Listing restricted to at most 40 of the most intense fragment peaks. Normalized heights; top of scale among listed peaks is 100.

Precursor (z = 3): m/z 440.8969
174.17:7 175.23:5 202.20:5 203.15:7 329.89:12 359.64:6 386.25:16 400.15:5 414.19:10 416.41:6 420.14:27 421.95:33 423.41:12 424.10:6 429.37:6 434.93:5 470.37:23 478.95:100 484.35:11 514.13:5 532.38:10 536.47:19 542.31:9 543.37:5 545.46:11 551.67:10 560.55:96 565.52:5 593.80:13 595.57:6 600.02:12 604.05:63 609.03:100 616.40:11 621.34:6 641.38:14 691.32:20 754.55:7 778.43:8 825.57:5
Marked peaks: 478.95 [y8^2]; 560.55 [y9^2]; 604.05 [y10^2]; 421.95 [y7^2]; 386.25 [y6^2]; 641.38 [y5-17]; 329.89 [y5^2]; 542.31 [y4-17]; 174.17 [a2]; 202.20 [b2]; 825.57 [y7-17]
Candidate peptides:
1. NSYNALVNNRR | 99%
Modified residues: none
Molecular formula: C54H89N21O18
Share of listed intensity explained: 49%
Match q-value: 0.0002
Residues whose order the peaks leave open: V7-R11

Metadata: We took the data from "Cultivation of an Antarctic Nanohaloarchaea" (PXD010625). Sample conditions: run type: fraction series; organism: Candidatus Nanohaloarchaeum antarcticus with Halorubrum lacusprofundi (enrichment co-culture); material: cells (whole cell protein extract); extract: SDS-PAGE gel slice, in-gel trypsin digest; fraction: gel slice 95-175 kDa. Digested with trypsin. The instrument used was Orbitrap Fusion Lumos. Fragment masses are of low resolution, good to about 0.5 m/z.